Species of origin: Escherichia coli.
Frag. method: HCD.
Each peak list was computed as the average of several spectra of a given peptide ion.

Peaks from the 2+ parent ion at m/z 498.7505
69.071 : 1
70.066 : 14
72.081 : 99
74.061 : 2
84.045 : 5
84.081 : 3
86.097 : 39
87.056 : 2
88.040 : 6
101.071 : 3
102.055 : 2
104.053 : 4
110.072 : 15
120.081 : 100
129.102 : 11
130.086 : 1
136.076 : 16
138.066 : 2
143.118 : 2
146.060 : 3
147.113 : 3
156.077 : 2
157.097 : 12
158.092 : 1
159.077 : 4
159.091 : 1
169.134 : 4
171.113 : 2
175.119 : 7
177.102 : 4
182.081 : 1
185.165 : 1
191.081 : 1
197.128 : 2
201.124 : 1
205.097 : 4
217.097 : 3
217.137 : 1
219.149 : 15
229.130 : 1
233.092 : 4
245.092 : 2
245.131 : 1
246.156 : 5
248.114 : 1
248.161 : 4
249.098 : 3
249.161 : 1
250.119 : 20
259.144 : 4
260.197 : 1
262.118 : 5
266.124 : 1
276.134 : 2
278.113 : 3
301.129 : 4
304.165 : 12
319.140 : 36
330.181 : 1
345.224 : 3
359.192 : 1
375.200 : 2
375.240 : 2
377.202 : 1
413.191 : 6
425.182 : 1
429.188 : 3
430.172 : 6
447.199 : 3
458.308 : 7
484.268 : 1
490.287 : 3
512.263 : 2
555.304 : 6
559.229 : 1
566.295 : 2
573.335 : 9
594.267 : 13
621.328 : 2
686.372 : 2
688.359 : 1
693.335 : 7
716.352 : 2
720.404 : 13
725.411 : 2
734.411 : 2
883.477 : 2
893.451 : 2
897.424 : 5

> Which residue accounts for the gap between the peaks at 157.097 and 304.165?
A difference of 147.068 is observed; it matches phenylalanine (F), residue mass 147.068.

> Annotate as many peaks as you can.
182.081 y1, 319.140 y2, 447.199 y3, 594.267 y4, 693.335 y5, 897.424 y7, 157.097 b2, 304.165 b3, 301.129 y2-18, 429.188 y3-18, 430.172 y3-17, 129.102 a2, 177.102 int. GF-28, 205.097 int. GF, 266.124 int. QH, 276.134 int. FQ, 375.200 int. VFQ, 413.191 int. FQH, 512.263 int. VFQH, 72.081 immonium V, 84.045 immonium Q-17, 101.071 immonium Q, 110.072 immonium H, 120.081 immonium F, 136.076 immonium Y

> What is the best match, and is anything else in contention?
{"VGFVFQHY": 0.99}

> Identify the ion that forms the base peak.
That's immonium F at m/z 120.081, in other words the immonium ion of phenylalanine.

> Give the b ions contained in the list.
b2 and b3.

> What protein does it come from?
Sulfate/thiosulfate import ATP-binding protein CysA (cysA, P16676), residues 76 to 83.

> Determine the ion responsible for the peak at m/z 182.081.
m/z 182.081, ion y1, the last residue (Y), charge 1+.